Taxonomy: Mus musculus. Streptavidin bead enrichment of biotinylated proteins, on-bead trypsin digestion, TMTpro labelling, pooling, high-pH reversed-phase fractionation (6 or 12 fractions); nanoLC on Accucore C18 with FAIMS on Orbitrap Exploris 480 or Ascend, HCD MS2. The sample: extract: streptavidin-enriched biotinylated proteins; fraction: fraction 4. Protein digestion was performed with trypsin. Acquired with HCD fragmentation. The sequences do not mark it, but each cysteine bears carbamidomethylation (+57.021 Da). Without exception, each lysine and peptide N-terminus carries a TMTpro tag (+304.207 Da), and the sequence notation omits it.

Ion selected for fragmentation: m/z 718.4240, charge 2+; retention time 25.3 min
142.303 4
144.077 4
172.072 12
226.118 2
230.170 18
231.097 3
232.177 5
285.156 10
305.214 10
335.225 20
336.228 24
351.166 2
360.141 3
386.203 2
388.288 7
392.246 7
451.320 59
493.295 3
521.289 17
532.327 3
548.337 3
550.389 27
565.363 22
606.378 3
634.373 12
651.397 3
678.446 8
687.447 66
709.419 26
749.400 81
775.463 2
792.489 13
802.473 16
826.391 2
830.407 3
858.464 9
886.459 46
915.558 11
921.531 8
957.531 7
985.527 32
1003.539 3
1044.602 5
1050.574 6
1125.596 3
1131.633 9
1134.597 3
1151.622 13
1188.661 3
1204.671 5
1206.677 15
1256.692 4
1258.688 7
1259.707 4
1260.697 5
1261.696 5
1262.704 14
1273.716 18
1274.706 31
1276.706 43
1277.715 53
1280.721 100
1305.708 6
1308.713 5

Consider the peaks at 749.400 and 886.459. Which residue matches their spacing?
gap=137.059; residue=histidine (H); residue mass=137.059

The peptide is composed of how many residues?
Length: 7 residues.

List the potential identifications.
SEIDHVK - 0.99

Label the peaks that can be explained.
305.214,cleaved tag
392.246,b1
451.320,y1
493.295,a2
521.289,b2
550.389,y2
606.378,a3
634.373,b3
687.447,y3
709.419,p-H2O²⁺
749.400,b4
802.473,y4
858.464,a5
886.459,b5
915.558,y5
957.531,a6
985.527,b6
1044.602,y6

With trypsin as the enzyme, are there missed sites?
Missed cleavages: none.

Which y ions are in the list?
y1, y2, y3, y4, y5 and y6.

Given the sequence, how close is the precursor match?
Theoretical m/z = 718.4237, thus error = +0.5 ppm.